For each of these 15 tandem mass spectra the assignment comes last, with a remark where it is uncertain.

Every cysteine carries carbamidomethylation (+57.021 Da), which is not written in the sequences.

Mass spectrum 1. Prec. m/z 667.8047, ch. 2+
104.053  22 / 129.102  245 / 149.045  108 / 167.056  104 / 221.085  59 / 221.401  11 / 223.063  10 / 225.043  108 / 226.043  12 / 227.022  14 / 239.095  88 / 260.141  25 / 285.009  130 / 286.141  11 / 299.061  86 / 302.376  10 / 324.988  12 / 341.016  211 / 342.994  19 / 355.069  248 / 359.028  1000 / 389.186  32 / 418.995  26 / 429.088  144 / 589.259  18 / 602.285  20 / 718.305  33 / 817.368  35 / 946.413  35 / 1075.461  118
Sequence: MKEEVENNRGE
Conf.: 90%
Modifications: none
Mass error: +1.2 ppm
Intensity explained: 11%
Residues the ladder does not order: N7-E11
Peak annotations: 104.05 (imm(M)), 260.14 (b2), 389.19 (b3), 589.26 (y5), 602.29 (y10++), 718.31 (y6), 817.37 (y7), 946.41 (y8), 1075.46 (y9)

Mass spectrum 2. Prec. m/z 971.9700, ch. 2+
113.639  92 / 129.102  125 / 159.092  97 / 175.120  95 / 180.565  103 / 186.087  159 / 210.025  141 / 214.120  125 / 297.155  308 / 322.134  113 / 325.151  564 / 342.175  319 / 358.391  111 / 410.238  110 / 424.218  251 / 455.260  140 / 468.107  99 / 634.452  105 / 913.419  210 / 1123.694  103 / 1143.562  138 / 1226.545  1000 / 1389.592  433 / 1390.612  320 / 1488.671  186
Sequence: QGGVIVYPTDSSYALGCR
Conf.: 90%
Modifications: only the fixed ones
Mass error: -0.0 ppm
Intensity explained: 59%
Residues the ladder does not order: Q1-G2, G3-V4, P8-D10, S11-C17
Peak annotations: 175.12 (y1), 186.09 (b2), 214.12 (int(GGV)), 325.15 (b4-NH3), 342.18 (b4), 455.26 (b5), 913.42 (y8), 1226.55 (y11), 1389.59 (y12), 1488.67 (y13)

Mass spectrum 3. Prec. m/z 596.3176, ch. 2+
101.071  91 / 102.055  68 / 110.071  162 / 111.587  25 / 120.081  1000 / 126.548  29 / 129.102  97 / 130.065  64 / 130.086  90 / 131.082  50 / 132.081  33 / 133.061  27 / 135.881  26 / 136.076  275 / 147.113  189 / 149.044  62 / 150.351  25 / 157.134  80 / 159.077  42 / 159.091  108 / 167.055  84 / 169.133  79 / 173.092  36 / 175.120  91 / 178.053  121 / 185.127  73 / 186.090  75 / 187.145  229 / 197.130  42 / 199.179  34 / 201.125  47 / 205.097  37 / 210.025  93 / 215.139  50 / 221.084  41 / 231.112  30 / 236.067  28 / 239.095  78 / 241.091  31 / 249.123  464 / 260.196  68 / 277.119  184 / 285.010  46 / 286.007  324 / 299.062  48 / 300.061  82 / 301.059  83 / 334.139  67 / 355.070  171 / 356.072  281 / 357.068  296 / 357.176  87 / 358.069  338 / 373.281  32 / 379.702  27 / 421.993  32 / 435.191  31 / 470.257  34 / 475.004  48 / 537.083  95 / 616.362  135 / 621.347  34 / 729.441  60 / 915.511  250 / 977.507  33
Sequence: FEGEIGADLIK
Conf.: 99%
Modifications: none
Mass error: +2.0 ppm
Intensity explained: 39%
Residues the ladder does not order: F1-E2, G6-D8
Peak annotations: 102.06 (imm(E)), 120.08 (imm(F)), 129.10 (y1-H2O), 130.09 (y1-NH3), 147.11 (y1), 249.12 (a2), 260.20 (y2), 277.12 (b2), 334.14 (b3), 357.18 (int(GEIG)), 373.28 (y3), 616.36 (y6), 729.44 (y7), 915.51 (y9)

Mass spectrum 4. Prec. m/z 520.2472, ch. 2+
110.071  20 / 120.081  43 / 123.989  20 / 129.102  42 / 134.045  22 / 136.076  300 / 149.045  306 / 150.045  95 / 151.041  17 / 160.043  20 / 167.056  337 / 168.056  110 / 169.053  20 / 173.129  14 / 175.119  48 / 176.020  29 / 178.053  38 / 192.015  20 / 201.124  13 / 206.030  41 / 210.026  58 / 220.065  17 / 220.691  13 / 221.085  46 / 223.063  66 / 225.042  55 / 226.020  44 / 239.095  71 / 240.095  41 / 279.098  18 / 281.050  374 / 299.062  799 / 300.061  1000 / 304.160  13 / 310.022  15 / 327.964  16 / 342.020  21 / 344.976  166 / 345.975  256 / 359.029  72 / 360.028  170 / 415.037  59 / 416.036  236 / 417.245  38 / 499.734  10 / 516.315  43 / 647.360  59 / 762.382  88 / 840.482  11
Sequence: GGYDMVIER
Conf.: 90%
Modifications: none
Mass error: -0.6 ppm
Intensity explained: 11%
Residues the ladder does not order: G1-Y3
Peak annotations: 136.08 (imm(Y)), 175.12 (y1), 304.16 (y2), 417.25 (y3), 516.32 (y4), 647.36 (y5), 762.38 (y6)

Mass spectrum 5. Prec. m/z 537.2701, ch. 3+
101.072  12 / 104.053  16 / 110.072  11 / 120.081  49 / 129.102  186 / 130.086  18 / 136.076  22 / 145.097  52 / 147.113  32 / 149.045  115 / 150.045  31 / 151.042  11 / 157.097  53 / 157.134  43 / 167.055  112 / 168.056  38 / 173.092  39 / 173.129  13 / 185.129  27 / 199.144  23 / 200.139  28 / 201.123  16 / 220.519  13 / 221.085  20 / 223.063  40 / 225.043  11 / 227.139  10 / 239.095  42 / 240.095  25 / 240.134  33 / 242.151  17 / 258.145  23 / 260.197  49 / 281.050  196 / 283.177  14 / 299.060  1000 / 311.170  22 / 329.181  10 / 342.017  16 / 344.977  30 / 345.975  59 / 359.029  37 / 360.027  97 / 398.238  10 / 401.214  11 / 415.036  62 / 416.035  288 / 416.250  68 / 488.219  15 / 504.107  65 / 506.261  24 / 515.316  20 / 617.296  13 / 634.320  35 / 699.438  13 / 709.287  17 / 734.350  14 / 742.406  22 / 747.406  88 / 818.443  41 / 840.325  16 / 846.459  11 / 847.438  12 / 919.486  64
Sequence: GGGDHVGEMAALVPTAK
Conf.: 90%
Modifications: none
Mass error: -2.8 ppm
Intensity explained: 12%
Residues the ladder does not order: G1-E8, A11-L12, P14-A16
Peak annotations: 104.05 (imm(M)), 110.07 (imm(H)), 129.10 (y1-H2O), 130.09 (y1-NH3), 147.11 (y1), 200.14 (y2-H2O), 201.12 (y2-NH3), 398.24 (y4-H2O), 416.25 (y4), 515.32 (y5), 699.44 (y7), 709.29 (b8), 840.33 (b9)

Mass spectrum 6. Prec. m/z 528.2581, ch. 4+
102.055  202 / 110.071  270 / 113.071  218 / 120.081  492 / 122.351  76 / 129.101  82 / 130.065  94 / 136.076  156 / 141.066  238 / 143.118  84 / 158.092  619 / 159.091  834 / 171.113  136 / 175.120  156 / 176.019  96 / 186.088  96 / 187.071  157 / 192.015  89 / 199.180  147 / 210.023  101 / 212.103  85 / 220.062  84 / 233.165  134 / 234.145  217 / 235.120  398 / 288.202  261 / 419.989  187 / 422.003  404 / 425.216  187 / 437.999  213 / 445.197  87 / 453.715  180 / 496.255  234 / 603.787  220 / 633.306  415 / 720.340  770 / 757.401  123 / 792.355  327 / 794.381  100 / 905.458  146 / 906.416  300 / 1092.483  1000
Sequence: NAPHTAAELLGEWSHAYSR
Conf.: 99%
Modifications: none
Mass error: +0.2 ppm
Intensity explained: 65%
Residues the ladder does not order: N1-A2, P3-E8, G11-E12, Y17-S18
Peak annotations: 102.06 (imm(E)), 110.07 (imm(H)), 136.08 (imm(Y)), 143.12 (int(LG-CO)), 158.09 (a2), 159.09 (imm(W)), 171.11 (int(LG)), 175.12 (y1), 186.09 (b2), 187.07 (int(GE)), 235.12 (int(PH)), 425.22 (y3), 445.20 (y7-NH3++), 453.72 (y7++), 496.26 (y4), 633.31 (y5), 720.34 (y6), 792.36 (b8), 905.46 (b9), 906.42 (y7), 1092.48 (y9)

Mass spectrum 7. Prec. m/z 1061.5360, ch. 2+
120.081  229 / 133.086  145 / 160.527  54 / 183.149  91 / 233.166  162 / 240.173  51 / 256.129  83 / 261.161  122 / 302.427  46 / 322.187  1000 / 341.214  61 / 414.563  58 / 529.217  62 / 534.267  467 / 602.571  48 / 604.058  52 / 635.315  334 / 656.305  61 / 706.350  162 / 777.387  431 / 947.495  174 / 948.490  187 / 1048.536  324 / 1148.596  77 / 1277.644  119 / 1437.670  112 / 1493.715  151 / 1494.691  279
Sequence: FLTGPLGCEVTGIAATPDFR
Conf.: 90%
Modifications: only the fixed ones
Mass error: +0.5 ppm
Intensity explained: 76%
Residues the ladder does not order: F1-L2, T3-L6, G7-V10, G12-I13, P17-D18, F19-R20
Peak annotations: 120.08 (imm(F)), 233.17 (a2), 256.13 (int(TGP)), 261.16 (b2), 322.19 (y2), 534.27 (y4), 635.32 (y5), 656.31 (int(PLGCEV)), 706.35 (y6), 777.39 (y7), 947.50 (y9), 948.49 (y9 iso1), 1048.54 (y10), 1493.72 (y14)

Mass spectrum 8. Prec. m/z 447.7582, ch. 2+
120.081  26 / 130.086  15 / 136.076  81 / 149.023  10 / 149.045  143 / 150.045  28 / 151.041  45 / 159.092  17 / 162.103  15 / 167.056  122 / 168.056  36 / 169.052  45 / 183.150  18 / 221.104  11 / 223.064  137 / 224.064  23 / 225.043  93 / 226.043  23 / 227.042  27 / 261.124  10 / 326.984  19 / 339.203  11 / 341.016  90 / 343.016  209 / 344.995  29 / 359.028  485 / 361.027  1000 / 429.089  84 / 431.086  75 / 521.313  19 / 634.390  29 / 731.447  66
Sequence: YPLGIGFK
Conf.: 90%
Modifications: none
Mass error: +0.8 ppm
Intensity explained: 8%
Residues the ladder does not order: G4-K8
Peak annotations: 120.08 (imm(F)), 130.09 (y1-NH3), 136.08 (imm(Y)), 261.12 (b2), 521.31 (y5), 634.39 (y6), 731.45 (y7)

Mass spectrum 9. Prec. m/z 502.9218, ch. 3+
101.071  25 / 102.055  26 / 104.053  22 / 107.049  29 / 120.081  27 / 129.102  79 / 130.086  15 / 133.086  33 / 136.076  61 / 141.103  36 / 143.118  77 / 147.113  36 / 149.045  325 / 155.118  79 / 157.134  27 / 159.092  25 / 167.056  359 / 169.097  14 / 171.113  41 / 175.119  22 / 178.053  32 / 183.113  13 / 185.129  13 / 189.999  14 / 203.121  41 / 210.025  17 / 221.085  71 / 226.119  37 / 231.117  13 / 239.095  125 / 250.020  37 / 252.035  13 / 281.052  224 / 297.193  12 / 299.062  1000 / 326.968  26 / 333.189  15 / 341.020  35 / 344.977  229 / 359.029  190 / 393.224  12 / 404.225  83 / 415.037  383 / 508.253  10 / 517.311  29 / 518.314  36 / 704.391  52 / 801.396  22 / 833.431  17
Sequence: VMALYQGHVDFAR
Conf.: 90%
Modifications: none
Mass error: -0.9 ppm
Intensity explained: 6%
Residues the ladder does not order: V1-M2, A3-Q6, G7-V9, F11-A12
Peak annotations: 101.07 (imm(Q)), 104.05 (imm(M)), 120.08 (imm(F)), 136.08 (imm(Y)), 175.12 (y1), 203.12 (a2), 231.12 (b2), 393.22 (y3), 508.25 (y4), 801.40 (y7)

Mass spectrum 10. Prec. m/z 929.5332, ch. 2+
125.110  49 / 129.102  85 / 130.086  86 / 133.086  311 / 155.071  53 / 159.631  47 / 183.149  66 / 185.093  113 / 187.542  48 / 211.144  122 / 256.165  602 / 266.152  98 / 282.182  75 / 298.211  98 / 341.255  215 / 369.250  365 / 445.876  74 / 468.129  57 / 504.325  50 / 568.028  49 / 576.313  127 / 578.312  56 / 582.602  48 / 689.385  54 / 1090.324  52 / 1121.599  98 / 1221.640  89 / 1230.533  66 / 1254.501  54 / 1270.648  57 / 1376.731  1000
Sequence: AAILLPTGAQGPAFLVYR
Conf.: 60%
Runners-up: other 40%
Peak annotations: 183.15 (int(LP-CO)), 211.14 (int(LP)), 256.17 (b3), 298.21 (int(AIL)), 341.26 (a4), 369.25 (b4), 1121.60 (y10), 1376.73 (y13)

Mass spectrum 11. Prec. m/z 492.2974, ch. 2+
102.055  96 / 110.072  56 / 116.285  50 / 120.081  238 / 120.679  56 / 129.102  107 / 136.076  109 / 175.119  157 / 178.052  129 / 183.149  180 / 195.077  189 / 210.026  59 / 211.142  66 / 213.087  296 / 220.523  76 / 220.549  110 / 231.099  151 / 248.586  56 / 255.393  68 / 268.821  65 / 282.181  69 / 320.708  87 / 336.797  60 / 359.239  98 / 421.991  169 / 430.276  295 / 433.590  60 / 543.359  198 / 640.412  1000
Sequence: ETLPLAALR
Conf.: 99%
Modifications: none
Mass error: -0.9 ppm
Intensity explained: 62%
Residues the ladder does not order: E1-T2, A7-L8
Peak annotations: 102.06 (a1), 175.12 (y1), 183.15 (int(LP-CO)), 211.14 (int(LP)), 213.09 (b2-H2O), 231.10 (b2), 282.18 (int(PLA)), 320.71 (y6++), 359.24 (y3), 430.28 (y4), 543.36 (y5), 640.41 (y6)

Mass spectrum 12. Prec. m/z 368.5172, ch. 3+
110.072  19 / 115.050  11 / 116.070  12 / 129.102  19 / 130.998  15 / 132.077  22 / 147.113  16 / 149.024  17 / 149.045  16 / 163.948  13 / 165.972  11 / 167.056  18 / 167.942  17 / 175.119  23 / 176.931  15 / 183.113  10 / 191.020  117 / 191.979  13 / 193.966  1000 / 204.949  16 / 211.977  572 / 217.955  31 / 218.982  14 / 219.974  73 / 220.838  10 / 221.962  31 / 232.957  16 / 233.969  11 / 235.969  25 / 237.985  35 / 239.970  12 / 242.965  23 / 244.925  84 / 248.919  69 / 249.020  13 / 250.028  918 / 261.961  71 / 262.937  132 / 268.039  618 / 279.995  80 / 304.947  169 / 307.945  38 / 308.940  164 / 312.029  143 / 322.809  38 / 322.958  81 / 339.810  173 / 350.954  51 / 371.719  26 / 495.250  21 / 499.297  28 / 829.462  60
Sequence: NCSSRPIGGR
Conf.: 90%
Modifications: only the fixed ones
Mass error: -0.4 ppm
Intensity explained: 3%
Residues the ladder does not order: S4-R5, P6-G9
Peak annotations: 175.12 (y1), 371.72 (y7++), 495.25 (y9++), 499.30 (y5), 829.46 (y8)

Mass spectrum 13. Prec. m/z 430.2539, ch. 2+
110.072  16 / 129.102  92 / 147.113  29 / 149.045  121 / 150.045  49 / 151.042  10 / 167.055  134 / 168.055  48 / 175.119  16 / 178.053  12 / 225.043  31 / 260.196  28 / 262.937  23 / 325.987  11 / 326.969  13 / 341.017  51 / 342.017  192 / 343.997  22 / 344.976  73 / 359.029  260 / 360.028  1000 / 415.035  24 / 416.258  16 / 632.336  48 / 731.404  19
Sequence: KVTDAVAR
Conf.: 90%
Modifications: none
Mass error: +1.1 ppm
Intensity explained: 4%
Residues the ladder does not order: T3-D4, A5-A7
Peak annotations: 175.12 (y1), 416.26 (y4), 632.34 (y6), 731.40 (y7)

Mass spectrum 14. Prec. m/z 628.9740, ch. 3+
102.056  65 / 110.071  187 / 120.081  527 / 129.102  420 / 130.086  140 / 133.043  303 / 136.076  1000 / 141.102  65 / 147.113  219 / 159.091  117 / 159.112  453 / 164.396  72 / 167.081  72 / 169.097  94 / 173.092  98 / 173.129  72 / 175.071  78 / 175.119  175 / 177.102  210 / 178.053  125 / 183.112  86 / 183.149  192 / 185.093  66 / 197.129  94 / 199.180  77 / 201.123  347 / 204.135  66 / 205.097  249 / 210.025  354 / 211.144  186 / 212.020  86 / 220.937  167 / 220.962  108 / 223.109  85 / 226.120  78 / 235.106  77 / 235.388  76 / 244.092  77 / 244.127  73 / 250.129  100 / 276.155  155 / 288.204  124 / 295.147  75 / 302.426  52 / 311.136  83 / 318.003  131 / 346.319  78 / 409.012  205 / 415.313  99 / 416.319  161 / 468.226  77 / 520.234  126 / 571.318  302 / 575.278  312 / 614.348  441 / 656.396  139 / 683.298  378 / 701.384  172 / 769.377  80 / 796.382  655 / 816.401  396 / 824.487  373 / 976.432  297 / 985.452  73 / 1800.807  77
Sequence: KDFEYIICDSPAGIEK
Conf.: 99%
Modifications: only the fixed ones
Mass error: +1.4 ppm
Intensity explained: 45%
Residues the ladder does not order: K1-D2, F3-E4, P11-I14
Peak annotations: 102.06 (imm(E)), 120.08 (imm(F)), 129.10 (y1-H2O), 130.09 (y1-NH3), 133.04 (imm(C(cam))), 136.08 (imm(Y)), 147.11 (y1), 226.12 (b2-H2O), 244.13 (b2), 276.16 (y2), 520.23 (b4), 614.35 (y6), 683.30 (b5), 701.38 (y7), 796.38 (b6), 816.40 (y8), 976.43 (y9)

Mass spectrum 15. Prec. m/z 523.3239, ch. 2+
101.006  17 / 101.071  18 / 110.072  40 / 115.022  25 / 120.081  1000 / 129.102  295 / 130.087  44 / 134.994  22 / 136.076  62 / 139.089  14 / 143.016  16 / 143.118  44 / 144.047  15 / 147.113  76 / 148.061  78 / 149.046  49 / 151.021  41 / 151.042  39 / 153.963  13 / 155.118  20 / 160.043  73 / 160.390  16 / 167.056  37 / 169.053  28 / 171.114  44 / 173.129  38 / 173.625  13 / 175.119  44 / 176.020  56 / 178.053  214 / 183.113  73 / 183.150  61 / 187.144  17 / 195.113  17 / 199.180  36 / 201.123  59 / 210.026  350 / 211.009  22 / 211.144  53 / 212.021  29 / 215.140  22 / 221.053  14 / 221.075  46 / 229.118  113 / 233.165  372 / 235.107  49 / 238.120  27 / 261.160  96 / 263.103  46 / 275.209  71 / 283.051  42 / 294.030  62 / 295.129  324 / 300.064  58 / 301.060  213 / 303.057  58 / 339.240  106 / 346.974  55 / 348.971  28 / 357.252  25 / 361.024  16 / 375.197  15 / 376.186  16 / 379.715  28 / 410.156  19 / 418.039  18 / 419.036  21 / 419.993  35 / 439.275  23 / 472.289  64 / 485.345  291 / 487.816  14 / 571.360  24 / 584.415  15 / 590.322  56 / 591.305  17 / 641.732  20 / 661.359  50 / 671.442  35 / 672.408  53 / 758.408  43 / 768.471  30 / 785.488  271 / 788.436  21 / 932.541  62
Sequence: LFNSVPIKK
Conf.: 99%
Modifications: none
Mass error: +0.1 ppm
Intensity explained: 44%
Residues the ladder does not order: P6-I7
Peak annotations: 120.08 (imm(F)), 129.10 (y1-H2O), 130.09 (y1-NH3), 147.11 (y1), 233.17 (a2), 261.16 (b2), 275.21 (y2), 339.24 (int(PIK)), 375.20 (b3), 485.35 (y4), 584.42 (y5), 671.44 (y6), 768.47 (y7-NH3), 785.49 (y7), 932.54 (y8)

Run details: Protease for the digest: trypsin. The instrument was Orbitrap Fusion. Fragment m/z values are singly charged equivalents where a charge could be assigned, and as recorded otherwise.